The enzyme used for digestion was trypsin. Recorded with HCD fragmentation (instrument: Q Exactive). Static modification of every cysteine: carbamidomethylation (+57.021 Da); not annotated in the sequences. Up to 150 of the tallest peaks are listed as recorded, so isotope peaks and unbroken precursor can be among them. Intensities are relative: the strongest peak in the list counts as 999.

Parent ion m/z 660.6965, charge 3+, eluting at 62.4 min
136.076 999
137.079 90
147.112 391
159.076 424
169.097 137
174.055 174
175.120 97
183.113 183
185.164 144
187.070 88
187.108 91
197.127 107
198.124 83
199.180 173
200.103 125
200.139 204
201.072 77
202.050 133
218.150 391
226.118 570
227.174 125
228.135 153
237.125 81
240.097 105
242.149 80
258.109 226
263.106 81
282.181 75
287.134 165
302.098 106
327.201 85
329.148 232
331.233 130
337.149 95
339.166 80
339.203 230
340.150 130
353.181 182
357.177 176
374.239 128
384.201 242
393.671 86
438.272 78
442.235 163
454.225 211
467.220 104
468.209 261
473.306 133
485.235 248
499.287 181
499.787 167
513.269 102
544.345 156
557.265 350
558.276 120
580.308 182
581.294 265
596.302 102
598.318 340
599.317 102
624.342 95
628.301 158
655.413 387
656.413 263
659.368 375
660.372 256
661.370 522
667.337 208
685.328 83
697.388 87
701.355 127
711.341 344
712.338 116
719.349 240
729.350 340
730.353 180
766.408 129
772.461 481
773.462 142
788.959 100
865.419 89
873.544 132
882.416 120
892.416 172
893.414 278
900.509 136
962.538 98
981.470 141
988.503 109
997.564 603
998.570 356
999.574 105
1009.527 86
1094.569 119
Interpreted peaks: y1 at 147.112; a2 at 200.139; y2 at 218.150; b2 at 228.135; internal DAA at 258.109; internal TAN at 287.134; internal AAAL at 327.201; internal DAAA at 329.148; y3 at 331.233; b3-H2O at 339.166; internal PQI at 339.203; b3-NH3 at 340.150; b3 at 357.177; internal PQID at 454.225; b4-H2O at 467.220; b4-NH3 at 468.209; y5 at 473.306; b4 at 485.235; y10^2+ at 499.287; y10^2+ isotope at 499.787; y6 at 544.345; b5-H2O at 580.308; b5-NH3 at 581.294; internal PQIDAA at 596.302; b5 at 598.318; b5 isotope at 599.317; b6 at 697.388; y8 at 772.461; y8 isotope at 773.462; y9 at 900.509; y10 at 997.564; y10 isotope at 998.570; y10 2nd isotope at 999.574
Best candidate: QVEQLVTANPQIDAAALAK (secure, 99%)
Mods: none; Precursor mass error: -0.5 ppm; Explained intensity: 38%; Precursor neutral mass: 1979.068 Da; Stretches of unproven order: Q1-V2, T7-N9, I12-D13